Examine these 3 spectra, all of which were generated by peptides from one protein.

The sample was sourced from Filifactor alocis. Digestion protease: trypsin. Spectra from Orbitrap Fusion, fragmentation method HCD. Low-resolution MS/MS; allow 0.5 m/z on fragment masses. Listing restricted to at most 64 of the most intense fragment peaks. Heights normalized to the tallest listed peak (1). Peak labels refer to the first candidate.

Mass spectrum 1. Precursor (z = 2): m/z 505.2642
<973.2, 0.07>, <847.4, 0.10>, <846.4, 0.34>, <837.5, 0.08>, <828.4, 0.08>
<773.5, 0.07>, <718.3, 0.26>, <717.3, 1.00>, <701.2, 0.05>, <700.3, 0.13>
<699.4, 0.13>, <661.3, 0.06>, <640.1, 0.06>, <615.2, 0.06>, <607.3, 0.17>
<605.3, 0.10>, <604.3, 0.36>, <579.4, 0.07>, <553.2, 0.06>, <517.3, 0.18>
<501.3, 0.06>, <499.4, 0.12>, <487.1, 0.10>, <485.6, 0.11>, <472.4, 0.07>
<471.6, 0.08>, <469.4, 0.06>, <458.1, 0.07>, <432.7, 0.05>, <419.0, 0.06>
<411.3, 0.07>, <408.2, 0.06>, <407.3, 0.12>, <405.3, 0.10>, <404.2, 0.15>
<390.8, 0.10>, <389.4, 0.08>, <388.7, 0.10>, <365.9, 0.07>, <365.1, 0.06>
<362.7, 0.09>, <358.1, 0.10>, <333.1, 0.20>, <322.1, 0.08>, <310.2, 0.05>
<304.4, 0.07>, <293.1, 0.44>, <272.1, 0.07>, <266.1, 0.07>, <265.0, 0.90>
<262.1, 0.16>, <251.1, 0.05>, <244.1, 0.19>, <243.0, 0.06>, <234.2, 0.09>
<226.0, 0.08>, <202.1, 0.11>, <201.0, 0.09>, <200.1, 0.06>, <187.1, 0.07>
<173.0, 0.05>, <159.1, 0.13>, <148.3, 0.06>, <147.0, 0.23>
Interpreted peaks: y7 (717.3), a2 (265.0), b2 (293.1), y6 (604.3), y8 (846.4), y7 M+1 (718.3), y1 (147.0), y3 (333.1), y2-H2O (244.1), y5 (517.3), y2 (262.1), y4 (404.2), y7-NH3 (700.3), y7-H2O (699.4), y6 M+1 (605.3), y8 M+1 (847.4), y8-H2O (828.4), y7-NH3 M+1 (701.2)
Candidates:
  YELSLAADK, 99%

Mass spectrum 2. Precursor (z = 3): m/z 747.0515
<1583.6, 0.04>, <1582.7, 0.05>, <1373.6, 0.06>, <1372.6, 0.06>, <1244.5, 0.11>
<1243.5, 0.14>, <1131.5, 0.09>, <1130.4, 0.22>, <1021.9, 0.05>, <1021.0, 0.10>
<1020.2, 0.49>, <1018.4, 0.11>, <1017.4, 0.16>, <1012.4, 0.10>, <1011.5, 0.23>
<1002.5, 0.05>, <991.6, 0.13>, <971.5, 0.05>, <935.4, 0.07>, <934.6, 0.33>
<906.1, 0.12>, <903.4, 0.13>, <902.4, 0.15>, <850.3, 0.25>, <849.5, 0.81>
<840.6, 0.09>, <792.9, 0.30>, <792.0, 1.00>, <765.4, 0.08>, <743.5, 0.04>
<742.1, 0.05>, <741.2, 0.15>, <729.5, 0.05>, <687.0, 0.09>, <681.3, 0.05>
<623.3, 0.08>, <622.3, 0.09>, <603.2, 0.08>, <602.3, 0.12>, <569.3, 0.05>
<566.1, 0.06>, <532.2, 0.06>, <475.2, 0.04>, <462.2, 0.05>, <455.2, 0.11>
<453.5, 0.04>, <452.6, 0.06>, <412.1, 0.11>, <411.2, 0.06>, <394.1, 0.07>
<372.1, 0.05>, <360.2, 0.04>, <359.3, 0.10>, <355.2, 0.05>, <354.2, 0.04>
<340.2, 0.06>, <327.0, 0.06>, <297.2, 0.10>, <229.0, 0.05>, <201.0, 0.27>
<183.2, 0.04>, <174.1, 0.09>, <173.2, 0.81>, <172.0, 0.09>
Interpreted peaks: y14++ (792.0), y15++ (849.5), a2 (173.2), y19++ (1020.2), y17++ (934.6), b2 (201.0), y19-NH3++ or y19-H2O++ (1011.5), y10 (1130.4), y9 (1017.4), y8 (902.4), prec-H2O+++ (741.2), y11 (1243.5), y18++ (991.6), y6 (602.3), y16++ (906.1), b5-NH3 (412.1), y11 M+1 (1244.5), y9 M+1 (1018.4), y3 (359.3), y10 M+1 (1131.5), y15-H2O++ (840.6), y11++ (622.3), y12++ (687.0), y7 (765.4), b5-H2O (411.2), y12 M+1 (1373.6), y12 (1372.6), y14 (1582.7), b4 (372.1), b4-NH3 (355.2), y13++ (743.5), b2-H2O (183.2), y14 M+1 (1583.6), b4-H2O (354.2)
Candidates:
  SLGNGIDPLEIIDHYGADALR, 99%

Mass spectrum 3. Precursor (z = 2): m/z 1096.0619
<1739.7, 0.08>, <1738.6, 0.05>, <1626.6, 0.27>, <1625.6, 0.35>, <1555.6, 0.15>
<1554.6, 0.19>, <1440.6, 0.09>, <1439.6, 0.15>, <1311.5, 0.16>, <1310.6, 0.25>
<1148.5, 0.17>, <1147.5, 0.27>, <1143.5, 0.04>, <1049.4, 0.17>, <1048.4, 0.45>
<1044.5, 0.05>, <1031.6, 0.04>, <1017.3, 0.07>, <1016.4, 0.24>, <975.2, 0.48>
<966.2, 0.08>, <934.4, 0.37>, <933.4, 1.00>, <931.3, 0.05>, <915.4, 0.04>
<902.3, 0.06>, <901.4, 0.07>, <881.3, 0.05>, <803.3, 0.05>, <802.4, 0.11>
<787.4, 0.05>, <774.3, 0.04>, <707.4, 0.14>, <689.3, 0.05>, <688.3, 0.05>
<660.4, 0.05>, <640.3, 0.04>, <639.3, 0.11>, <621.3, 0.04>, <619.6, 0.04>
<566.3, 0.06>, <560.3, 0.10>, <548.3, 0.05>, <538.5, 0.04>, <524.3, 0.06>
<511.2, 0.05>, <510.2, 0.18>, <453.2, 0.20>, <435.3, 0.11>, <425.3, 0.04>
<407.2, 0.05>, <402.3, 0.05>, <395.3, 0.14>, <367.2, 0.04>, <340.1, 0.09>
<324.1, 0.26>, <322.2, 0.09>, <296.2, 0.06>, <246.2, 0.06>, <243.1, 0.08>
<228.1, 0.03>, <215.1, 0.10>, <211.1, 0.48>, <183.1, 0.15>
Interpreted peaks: y9 (933.4), y18++ (975.2), y10 (1048.4), y9 M+1 (934.4), y15 (1625.6), y11 (1147.5), y15 M+1 (1626.6), y12 (1310.6), a9 (1016.4), b4 (453.2), y14 (1554.6), y11 M+1 (1148.5), y10 M+1 (1049.4), y12 M+1 (1311.5), y13 (1439.6), y14 M+1 (1555.6), y7 (707.4), b4-H2O (435.3), y6 (560.3), a2 (215.1), y13 M+1 (1440.6), b3 (340.1), b2 (243.1), y2 (246.2), b5 (566.3), y16 (1738.6), b8 (881.3), y7-H2O (689.3), b5-H2O (548.3), y4 (402.3), b9 (1044.5), y19++ (1031.6), y9-H2O (915.4), b10 (1143.5), y2-H2O (228.1)
Candidates:
  EIPLIADEYVDPEFGTGVVK, 99%

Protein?
Valine--tRNA ligase (valS, D6GR27).

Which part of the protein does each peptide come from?
EIPLIADEYVDPEFGTGVVK (259-278), SLGNGIDPLEIIDHYGADALR (533-553), YELSLAADK (636-644).

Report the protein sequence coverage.
6% coverage, from 50 of 885 residues.